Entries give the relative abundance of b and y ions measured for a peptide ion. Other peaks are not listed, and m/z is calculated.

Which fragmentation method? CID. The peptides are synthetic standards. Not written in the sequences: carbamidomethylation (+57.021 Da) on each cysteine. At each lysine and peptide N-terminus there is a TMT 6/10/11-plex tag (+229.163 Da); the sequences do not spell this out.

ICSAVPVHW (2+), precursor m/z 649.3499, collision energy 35
342.156  310 (y2)
343.254  60 (b1)
441.224  20 (y3)
503.285  10 (b2)
538.277  380 (y4)
547.305  799 (b8++)
590.317  20 (b3)
637.346  30 (y5)
661.354  140 (b4)
760.422  999 (b5)
857.475  30 (b6)
955.445  50 (y8)
956.544  869 (b7)
1093.603  20 (b8)

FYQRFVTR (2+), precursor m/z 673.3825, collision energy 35
375.235  118 (y3)
377.239  235 (b1)
485.267  176 (y7++)
522.303  705 (y4)
535.803  235 (b6++)
540.302  118 (b2)
586.327  470 (b7++)
668.361  118 (b3)
806.463  59 (y6)
824.462  353 (b4)
969.526  176 (y7)
971.530  118 (b5)
1070.599  118 (b6)
1171.646  999 (b7)

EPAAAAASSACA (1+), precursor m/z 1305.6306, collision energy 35
456.266  60 (b2)
495.187  20 (y5)
527.303  230 (b3)
566.224  20 (y6)
598.340  440 (b4)
637.261  30 (y7)
669.377  659 (b5)
708.298  20 (y8)
740.414  999 (b6)
811.451  809 (b7)
898.483  639 (b8)
947.425  430 (y11)
985.515  380 (b9)
1056.552  480 (b10)
1216.583  649 (b11)

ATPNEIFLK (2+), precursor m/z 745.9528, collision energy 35
301.207  449 (b1)
375.260  67 (y4++)
376.276  550 (y1)
402.255  494 (b2)
489.360  303 (y2)
499.308  34 (b3)
545.329  45 (y7++)
595.853  213 (y8++)
613.351  123 (b4)
636.428  449 (y3)
749.512  67 (y4)
855.477  247 (b6)
878.555  79 (y5)
992.598  67 (y6)
1002.546  236 (b7)
1089.651  999 (y7)
1115.630  314 (b8)
1190.698  348 (y8)